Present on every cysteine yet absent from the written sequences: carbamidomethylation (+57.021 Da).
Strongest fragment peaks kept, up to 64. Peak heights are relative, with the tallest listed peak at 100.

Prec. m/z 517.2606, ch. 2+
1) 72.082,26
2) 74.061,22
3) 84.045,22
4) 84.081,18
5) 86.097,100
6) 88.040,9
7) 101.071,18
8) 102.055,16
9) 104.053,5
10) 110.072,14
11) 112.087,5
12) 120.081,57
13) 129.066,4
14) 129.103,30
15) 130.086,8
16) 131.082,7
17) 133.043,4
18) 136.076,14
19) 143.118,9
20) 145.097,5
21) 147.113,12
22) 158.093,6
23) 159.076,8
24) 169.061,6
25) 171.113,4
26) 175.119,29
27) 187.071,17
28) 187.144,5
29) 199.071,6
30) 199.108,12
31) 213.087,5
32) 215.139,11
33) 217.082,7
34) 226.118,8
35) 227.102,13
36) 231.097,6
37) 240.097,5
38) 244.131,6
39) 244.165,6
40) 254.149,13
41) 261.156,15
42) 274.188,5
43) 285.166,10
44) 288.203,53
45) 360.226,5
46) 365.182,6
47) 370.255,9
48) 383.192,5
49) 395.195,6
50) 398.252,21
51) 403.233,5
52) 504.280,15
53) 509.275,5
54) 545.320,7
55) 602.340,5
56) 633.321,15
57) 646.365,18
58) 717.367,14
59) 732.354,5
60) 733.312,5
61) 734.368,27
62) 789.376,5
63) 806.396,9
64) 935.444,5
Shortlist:
  EGITETDIR [0.99]
Chemical formula: C42H72N12O18
Monoisotopic mass: 1032.5088 Da
Precursor mass error: -2.0 ppm
Explained intensity: 43%
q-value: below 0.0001
Source protein: Efflux transporter, AcrB/AcrD/AcrF family, inner membrane component (MXAN_0667, Q1DEI8)
Protein's organism: Myxococcus xanthus
Precursor neutral mass: 1032.507 Da
Peak annotations: {"imm. T": 74.061, "imm. E-H2O": 84.045, "imm. L/I": 86.097, "imm. D": 88.040, "a1": 102.055, "imm. R-NH3": 112.087, "y1-NH3": 158.093, "a2": 159.076, "b2-H2O": 169.061, "y1": 175.119, "b2": 187.071, "y4-NH3²⁺": 244.131, "y2": 288.203, "b4-H2O": 383.192, "y3": 403.233, "y4": 504.280, "y5": 633.321, "y6": 734.368}

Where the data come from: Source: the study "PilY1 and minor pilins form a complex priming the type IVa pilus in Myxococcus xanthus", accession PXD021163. The sample is from Myxococcus xanthus DK 1622. The sample: strain: DK1622 derivative. The enzyme used for digestion was trypsin. Spectra were acquired on Q Exactive.